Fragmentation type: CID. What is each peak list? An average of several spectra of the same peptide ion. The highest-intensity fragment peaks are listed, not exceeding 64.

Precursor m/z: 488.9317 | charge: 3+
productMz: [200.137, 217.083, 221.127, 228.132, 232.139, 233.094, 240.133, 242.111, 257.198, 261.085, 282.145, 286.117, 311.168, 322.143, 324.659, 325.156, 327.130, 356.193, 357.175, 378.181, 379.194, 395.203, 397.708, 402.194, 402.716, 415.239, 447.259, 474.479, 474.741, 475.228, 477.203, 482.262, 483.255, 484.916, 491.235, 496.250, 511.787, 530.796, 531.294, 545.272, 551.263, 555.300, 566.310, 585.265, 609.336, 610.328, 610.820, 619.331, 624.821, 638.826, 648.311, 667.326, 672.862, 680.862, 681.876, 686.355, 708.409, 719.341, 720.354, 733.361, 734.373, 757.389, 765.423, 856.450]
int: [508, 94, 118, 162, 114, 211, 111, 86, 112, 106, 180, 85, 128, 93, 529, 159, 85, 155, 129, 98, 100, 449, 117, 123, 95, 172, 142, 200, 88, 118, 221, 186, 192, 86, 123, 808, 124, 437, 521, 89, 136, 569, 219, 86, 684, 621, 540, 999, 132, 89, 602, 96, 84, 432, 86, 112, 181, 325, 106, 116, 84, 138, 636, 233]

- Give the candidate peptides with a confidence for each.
  NLQSEKGVLTYGR
Confidence: 0.99

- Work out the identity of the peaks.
  200.137  a2
217.083  internal SE
228.132  b2
232.139  y2
322.143  internal TYG
356.193  b3
378.181  y3-NH3
379.194  b7++
395.203  y3
402.194  internal SEKG
447.259  y8++
483.255  parent-NH3+++
496.250  y4
511.787  y9++
555.300  y10++
609.336  y5
610.328  y11-H2O++
610.820  y11-NH3++
619.331  y11++
708.409  y6
757.389  b7
765.423  y7
856.450  b8

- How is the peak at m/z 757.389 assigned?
  m/z 757.389 represents b7, namely the first 7 residues (NLQSEKG), charge 1+.

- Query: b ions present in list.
  b2, b3, b7 and b8.

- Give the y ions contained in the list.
  y2, y3, y4, y5, y6, y7, y8, y9, y10 and y11.